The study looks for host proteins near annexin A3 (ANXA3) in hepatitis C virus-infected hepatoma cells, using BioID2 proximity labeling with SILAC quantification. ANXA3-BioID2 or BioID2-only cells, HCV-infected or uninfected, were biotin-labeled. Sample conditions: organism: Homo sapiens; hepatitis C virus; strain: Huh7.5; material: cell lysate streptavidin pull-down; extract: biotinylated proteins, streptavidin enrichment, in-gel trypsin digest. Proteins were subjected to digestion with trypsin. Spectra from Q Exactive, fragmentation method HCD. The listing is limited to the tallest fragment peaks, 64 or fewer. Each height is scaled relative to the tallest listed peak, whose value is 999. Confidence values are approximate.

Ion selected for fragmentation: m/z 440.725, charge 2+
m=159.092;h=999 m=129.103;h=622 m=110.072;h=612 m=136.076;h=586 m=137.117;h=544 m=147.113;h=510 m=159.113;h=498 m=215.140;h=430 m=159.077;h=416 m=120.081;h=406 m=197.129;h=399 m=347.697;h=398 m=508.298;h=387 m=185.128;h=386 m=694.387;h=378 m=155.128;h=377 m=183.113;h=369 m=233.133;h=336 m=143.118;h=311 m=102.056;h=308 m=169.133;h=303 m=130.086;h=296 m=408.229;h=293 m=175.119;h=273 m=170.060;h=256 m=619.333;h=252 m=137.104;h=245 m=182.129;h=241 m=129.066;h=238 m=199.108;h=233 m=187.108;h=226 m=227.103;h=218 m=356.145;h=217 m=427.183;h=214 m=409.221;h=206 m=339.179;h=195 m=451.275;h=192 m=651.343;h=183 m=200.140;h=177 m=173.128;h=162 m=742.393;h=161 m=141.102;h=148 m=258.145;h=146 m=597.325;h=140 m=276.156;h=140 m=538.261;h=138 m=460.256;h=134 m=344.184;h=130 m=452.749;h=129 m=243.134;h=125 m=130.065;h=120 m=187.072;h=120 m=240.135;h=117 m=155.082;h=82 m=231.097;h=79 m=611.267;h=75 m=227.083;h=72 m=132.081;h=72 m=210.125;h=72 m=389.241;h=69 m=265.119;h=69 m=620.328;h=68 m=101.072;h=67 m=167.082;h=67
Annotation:
155.13  y(1) +K[+8.0142]
451.28  y(5)
508.30  y(6) +G
694.39  y(7) +W
347.70  y(7)++
187.07  b(2) +DA
137.12  y(1)-H2O
339.18  y(7)-NH3++
159.08  a(2)
159.09  immonium W
First choice: DAWGPGAAK[+8.0142]
Match probability: 98%
Other possibilities: -
Formula: C33[13C]6H57N9[15N]2O12
Calculated monoisotopic mass: 879.4330 Da
Matched intensity: 24%
Cleavages seen: 4 of 8
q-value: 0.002
Observed mass: 879.435 Da
Order not fixed by the main ion series: D1-A2, P5-A8